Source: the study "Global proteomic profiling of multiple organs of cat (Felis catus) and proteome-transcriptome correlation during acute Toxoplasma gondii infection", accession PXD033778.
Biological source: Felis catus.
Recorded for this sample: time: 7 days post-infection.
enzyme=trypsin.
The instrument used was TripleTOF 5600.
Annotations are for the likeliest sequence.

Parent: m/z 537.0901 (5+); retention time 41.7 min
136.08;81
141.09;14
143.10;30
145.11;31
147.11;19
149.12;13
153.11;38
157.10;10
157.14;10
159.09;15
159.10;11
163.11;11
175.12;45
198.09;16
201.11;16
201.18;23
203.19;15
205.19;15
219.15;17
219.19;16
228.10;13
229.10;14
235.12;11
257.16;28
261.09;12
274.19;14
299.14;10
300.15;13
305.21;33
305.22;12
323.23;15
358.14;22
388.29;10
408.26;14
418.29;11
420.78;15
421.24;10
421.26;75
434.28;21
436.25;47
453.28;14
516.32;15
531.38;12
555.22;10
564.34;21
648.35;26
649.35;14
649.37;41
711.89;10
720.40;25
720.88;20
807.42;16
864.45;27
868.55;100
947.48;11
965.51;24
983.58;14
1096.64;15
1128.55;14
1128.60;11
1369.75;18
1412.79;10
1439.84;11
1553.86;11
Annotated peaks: 175.12 -> y1 +R, 274.19 -> y2 +V, 421.26 -> y3 +F, 649.37 -> y5 +LD, 720.40 -> y6 +A, 807.42 -> y7 +S, 864.45 -> y8 +G, 965.51 -> y9 +T, 1128.55 -> y10 +Y, 436.25 -> b1 +(+304.21)-M, 868.55 -> b2 +K(+304.21), 1096.64 -> b4 +PM, 1369.75 -> b7 +EGS, 720.88 -> b8^2+ +A, 1553.86 -> b9 +L, 257.16 -> y2-NH3, 947.48 -> y9-H2O, 711.89 -> b8-H2O^2+, 408.26 -> a1, 201.11 -> int. PM-CO, 229.10 -> int. PM, 261.09 -> int. ME, 300.15 -> int. ALD, 358.14 -> int. PME, 136.08 -> imm Y, 305.21 -> cleaved tag
Best candidate: (+304.21)-MK(+304.21)PMEGSALYTGSALDFVR
Confidence: near certain
Elemental formula: C105[13C]14H193N29[15N]2O34S2; Error: -1.4 ppm; Cleavages seen: 14 of 18; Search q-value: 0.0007; Species: Felis catus; Order not shown by the fragments: P3-M4, E5-S7, L15-D16